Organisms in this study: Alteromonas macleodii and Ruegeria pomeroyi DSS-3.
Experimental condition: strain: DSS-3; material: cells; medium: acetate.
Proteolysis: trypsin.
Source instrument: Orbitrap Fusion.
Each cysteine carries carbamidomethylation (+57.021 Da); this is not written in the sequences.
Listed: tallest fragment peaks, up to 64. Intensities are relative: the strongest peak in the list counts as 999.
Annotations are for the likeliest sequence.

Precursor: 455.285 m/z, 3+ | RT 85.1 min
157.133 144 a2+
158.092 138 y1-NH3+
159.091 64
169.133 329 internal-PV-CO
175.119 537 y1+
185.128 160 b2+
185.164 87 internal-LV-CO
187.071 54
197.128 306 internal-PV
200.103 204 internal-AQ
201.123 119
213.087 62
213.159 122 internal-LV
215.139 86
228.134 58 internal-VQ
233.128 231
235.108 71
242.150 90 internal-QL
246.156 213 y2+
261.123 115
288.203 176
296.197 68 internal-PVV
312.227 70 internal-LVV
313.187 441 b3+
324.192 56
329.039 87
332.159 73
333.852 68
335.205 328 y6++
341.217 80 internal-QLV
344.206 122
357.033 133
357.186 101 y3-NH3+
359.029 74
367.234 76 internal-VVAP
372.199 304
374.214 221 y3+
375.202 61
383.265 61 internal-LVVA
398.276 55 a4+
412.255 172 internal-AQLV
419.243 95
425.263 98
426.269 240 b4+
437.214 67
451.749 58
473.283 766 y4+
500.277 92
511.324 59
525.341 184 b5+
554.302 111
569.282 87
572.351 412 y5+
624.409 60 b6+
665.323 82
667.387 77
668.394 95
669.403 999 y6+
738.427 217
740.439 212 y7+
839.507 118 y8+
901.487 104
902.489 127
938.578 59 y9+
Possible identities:
#1 IAQLVVAPVVQAR (firm)
Modified residues: none
Calculated monoisotopic mass: 1362.8347 Da
Intensity explained: 68%
Bonds covered: 11 of 12
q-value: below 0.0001
Protein: Deoxyuridine 5'-triphosphate nucleotidohydrolase (dut, Q5LWD3)
Stretches of unproven order: I1-A2
Further peaks fit a co-eluting peptide: ETMPYALEHLR [z=3] - y2+ 288.203, y3+ 425.263, y4+ 554.302, y5+ 667.387, y6+ 738.427, y7+ 901.487